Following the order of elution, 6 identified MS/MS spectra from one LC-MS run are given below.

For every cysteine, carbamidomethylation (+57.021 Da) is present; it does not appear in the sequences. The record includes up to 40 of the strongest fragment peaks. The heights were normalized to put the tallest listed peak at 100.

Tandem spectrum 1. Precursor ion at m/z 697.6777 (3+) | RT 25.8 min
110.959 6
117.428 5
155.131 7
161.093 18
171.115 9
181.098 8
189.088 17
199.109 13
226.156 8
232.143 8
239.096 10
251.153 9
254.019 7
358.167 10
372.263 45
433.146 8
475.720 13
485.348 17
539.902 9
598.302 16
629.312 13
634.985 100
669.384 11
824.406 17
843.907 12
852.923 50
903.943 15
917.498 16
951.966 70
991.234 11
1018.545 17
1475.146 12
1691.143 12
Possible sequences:
1. TSPTGPSSADATTSSEELPKK	90%
Mods: none; Formula: C86H143N23O37; Protein: DNA-directed RNA polymerase III subunit RPC8 (POLR3H, Q9Y535); Neutral mass: 2090.011 Da; Residues whose order the peaks leave open: T1-S2, P3-T4, P6-T12, S14-E17, P19-K21
Peak identities: {"161.093": "a2", "171.115": "internal PT-CO", "181.098": "internal PT-H2O", "189.088": "b2", "199.109": "internal PT", "226.156": "internal PK", "372.263": "y3", "485.348": "y4", "634.985": "y19+++", "824.406": "y16++", "852.923": "y17++", "917.498": "y8", "951.966": "y19++", "1018.545": "y9"}

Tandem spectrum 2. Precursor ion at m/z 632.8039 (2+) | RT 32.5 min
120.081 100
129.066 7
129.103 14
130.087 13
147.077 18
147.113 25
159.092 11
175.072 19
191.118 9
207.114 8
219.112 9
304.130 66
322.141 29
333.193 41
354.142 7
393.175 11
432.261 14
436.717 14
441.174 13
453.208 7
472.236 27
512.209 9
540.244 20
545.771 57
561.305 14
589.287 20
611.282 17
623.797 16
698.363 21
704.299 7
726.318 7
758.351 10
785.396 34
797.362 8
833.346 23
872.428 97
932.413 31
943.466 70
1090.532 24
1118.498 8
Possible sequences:
1. SSFASSHEVWK	99%
Mods: none; Formula: C57H81N15O18; Protein: DNA-directed RNA polymerase III subunit RPC6 (POLR3F, Q9H1D9); Neutral mass: 1263.593 Da; Residues whose order the peaks leave open: none
Peak identities: {"120.081": "imm(F)", "129.103": "y1-H2O", "130.087": "y1-NH3", "147.077": "a2", "147.113": "y1", "159.092": "imm(W)", "175.072": "b2", "191.118": "internal FA-CO", "219.112": "internal FA", "304.130": "b3-H2O", "322.141": "b3", "333.193": "y2", "354.142": "internal SHE", "393.175": "b4", "432.261": "y3", "436.717": "y7++", "441.174": "internal SSHE", "453.208": "internal SHEV", "472.236": "y8++", "545.771": "y9++", "561.305": "y4", "589.287": "y10++", "623.797": "parent-H2O++", "698.363": "y5", "704.299": "b7", "785.396": "y6", "833.346": "b8", "872.428": "y7", "932.413": "b9", "943.466": "y8", "1090.532": "y9", "1118.498": "b10"}

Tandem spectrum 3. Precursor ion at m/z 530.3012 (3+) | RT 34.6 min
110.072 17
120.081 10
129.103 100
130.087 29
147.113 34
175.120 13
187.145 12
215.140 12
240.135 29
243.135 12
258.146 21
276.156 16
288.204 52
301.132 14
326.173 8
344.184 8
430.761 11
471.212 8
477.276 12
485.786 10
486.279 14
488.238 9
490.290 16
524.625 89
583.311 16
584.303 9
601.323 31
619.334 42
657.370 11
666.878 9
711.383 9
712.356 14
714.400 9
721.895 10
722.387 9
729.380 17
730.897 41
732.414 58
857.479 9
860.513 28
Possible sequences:
1. KEETIQKLETLEK	99%
Mods: none; Formula: C69H121N17O25; Protein: DNA-directed RNA polymerase III subunit RPC7-like (POLR3GL, Q9BT43); Neutral mass: 1587.882 Da; Residues whose order the peaks leave open: E3-T4, T10-L11
Peak identities: {"129.103": "y1-H2O", "130.087": "y1-NH3", "147.113": "y1", "187.145": "internal TI-CO", "215.140": "internal TI", "240.135": "b2-H2O", "243.135": "internal LE", "258.146": "b2", "276.156": "y2", "326.173": "internal ETI-H2O", "344.184": "internal ETI", "430.761": "y7++", "471.212": "b4-NH3", "477.276": "b8-NH3++", "485.786": "b8++", "486.279": "y8-NH3++", "488.238": "b4", "490.290": "y4", "524.625": "parent-NH3+++", "583.311": "b5-H2O", "601.323": "b5", "619.334": "y5", "657.370": "b11++", "712.356": "b6-NH3", "714.400": "y6-H2O", "721.895": "b12++", "722.387": "y12-NH3++", "729.380": "b6", "730.897": "y12++", "732.414": "y6", "857.479": "b7", "860.513": "y7"}

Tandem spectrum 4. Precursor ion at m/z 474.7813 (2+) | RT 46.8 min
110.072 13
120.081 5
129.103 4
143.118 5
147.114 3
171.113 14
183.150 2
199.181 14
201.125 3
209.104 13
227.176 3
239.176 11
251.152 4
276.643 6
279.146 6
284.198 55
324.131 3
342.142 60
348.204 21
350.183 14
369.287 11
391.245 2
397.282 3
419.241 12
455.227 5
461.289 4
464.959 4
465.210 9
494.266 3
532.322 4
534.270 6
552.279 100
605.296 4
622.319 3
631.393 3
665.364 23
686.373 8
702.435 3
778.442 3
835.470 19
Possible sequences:
1. LGLIPIHAD	99%
Mods: none; Formula: C44H73N11O12; Protein: DNA-directed RNA polymerases I and III subunit RPAC1 (POLR1C, O15160); Neutral mass: 947.548 Da; Residues whose order the peaks leave open: H7-D9
Peak identities: {"110.072": "imm(H)", "143.118": "a2", "171.113": "b2", "199.181": "internal LI-CO", "209.104": "internal HA", "227.176": "internal LI", "251.152": "internal IH", "276.643": "y5++", "284.198": "b3", "324.131": "y3-H2O", "342.142": "y3", "348.204": "internal PIH", "369.287": "a4", "397.282": "b4", "419.241": "internal PIHA", "455.227": "y4", "461.289": "internal IPIH", "534.270": "y5-H2O", "552.279": "y5", "665.364": "y6", "778.442": "y7", "835.470": "y8"}

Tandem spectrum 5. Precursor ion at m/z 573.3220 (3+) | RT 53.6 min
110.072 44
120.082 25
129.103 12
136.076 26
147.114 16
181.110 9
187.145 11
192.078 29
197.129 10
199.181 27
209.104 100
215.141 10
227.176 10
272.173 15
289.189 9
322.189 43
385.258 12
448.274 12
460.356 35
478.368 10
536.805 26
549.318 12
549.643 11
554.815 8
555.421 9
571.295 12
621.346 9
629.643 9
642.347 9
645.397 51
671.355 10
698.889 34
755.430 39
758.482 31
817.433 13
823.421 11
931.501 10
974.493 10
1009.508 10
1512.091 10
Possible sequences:
1. AHLLADMAHISGLVAAK	90%
Mods: none; Formula: C76H128N22O21S; Neutral mass: 1716.944 Da; Residues whose order the peaks leave open: A5-D6, M7-A8, S11-V14
Peak identities: {"110.072": "imm(H)", "129.103": "y1-H2O", "147.114": "y1", "181.110": "a2", "199.181": "internal LL-CO", "209.104": "b2", "227.176": "internal LL", "289.189": "y3", "322.189": "b3", "448.274": "y9++", "549.318": "y11++", "549.643": "y16+++", "621.346": "b6", "642.347": "y13++", "645.397": "y7", "698.889": "y14++", "755.430": "y15++", "758.482": "y8", "823.421": "b8"}

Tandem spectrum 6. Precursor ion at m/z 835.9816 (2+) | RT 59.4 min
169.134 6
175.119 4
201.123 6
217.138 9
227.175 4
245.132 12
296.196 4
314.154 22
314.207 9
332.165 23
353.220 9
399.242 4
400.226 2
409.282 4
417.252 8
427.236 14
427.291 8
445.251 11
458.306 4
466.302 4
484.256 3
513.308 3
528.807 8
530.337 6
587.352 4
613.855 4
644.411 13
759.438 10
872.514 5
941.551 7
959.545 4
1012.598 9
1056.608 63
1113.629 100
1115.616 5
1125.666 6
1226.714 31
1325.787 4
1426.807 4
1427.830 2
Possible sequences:
1. LMSLLGPSIDSVAVLR	99%
Mods: none; Formula: C74H131N19O22S; Protein: DNA-directed RNA polymerase III subunit RPC5 (POLR3E, Q9NVU0); Neutral mass: 1669.949 Da; Residues whose order the peaks leave open: L1-M2, S11-V12, A13-L15
Peak identities: {"175.119": "y1", "201.123": "internal SL", "217.138": "a2", "227.175": "internal LL", "245.132": "b2", "296.196": "internal SLL-H2O", "314.154": "b3-H2O", "314.207": "internal SLL", "332.165": "b3", "417.252": "a4", "427.236": "b4-H2O", "445.251": "b4", "458.306": "y4", "528.807": "y10++", "613.855": "y12++", "644.411": "y6", "759.438": "y7", "872.514": "y8", "941.551": "y9-H2O", "959.545": "y9", "1056.608": "y10", "1113.629": "y11", "1226.714": "y12"}

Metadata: The sample was taken from Homo sapiens. The method of fragmentation was HCD.